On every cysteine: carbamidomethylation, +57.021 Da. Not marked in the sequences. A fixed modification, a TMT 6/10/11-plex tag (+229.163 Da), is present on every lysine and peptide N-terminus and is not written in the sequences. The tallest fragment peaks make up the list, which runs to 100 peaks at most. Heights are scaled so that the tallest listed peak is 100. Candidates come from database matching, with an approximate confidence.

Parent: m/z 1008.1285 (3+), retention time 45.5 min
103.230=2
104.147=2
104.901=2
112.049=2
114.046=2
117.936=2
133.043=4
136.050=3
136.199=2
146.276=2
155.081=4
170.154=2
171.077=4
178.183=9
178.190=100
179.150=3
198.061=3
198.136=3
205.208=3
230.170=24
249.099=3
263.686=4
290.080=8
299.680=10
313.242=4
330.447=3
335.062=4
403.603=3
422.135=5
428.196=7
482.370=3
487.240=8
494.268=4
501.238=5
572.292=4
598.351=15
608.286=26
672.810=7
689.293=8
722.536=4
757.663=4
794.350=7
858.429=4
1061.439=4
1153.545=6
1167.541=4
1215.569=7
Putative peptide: RPDGEGCVDENECQTKPGICEN (highly likely)
Mods: only the fixed ones
Calculated monoisotopic mass: 3021.3632 Da
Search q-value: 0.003
Observed mass: 3021.364 Da
Termini: one end was not made by the enzyme
Residues the ladder does not order: R1-D3, G4-C7, V8-D9, N11-E12, C13-K16, P17-I19, C20-N22
Peak annotations: 608.29 is b9²⁺; 230.17 is whole tag; 598.35 is b3; 299.68 is b3²⁺; 689.29 is y6; 428.20 is int(PGIC); 1215.57 is b9; 794.35 is b12²⁺; 672.81 is b10²⁺; 501.24 is b7²⁺; 422.14 is y3; 133.04 is imm(C(cam)); 1167.54 is b16²⁺

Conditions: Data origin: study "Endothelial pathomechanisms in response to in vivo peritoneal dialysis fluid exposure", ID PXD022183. In terms of species, the sample is from Homo sapiens. The study examines how exposure to conventional glucose-based peritoneal dialysis fluid changes the proteome of peritoneal vascular endothelium. Omental arterioles were micro-dissected from biopsies of children on peritoneal dialysis and of age-matched controls with normal renal function, then compared by TMT multiplexed proteomics; a parallel in vitro endothelial cell model tested dialysis fluid with and without alanyl-glutamine. Peptides were generated by digestion with trypsin. The peptide ions were fragmented by HCD; the mass spectrometer was Q Exactive.